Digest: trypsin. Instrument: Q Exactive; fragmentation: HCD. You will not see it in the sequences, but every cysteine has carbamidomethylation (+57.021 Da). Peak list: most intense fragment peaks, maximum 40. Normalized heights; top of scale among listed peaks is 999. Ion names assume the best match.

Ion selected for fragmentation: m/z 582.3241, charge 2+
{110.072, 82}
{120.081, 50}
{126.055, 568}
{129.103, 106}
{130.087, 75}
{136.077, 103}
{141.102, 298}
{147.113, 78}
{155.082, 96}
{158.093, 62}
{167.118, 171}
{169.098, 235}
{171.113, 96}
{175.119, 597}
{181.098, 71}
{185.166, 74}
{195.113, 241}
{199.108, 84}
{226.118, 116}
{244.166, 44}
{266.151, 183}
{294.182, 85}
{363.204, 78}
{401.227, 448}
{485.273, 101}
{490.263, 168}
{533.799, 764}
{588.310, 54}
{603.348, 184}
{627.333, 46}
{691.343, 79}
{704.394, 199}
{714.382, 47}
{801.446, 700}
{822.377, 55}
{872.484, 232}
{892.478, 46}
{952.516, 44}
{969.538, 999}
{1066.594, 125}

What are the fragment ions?
y1 (175.119); y4 (490.263); y5 (603.348); y6 (704.394); y7 (801.446); y7^2+ (401.227); y8 (872.484); y9 (969.538); y9^2+ (485.273); y10 (1066.594); y10^2+ (533.799); b2 (195.113); b4 (363.204); y1-NH3 (158.093); y9-NH3 (952.516); a2 (167.118); internal PA-CO (141.102); internal PA (169.098); internal PT-CO (171.113); internal PT-H2O (181.098); internal PT (199.108); internal PPA (266.151); internal PTLTVD (627.333)

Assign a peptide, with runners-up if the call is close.
PPPAPTLTVDR (confidence 0.99)

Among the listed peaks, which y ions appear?
y1, y4, y5, y6, y7, y8, y9 and y10.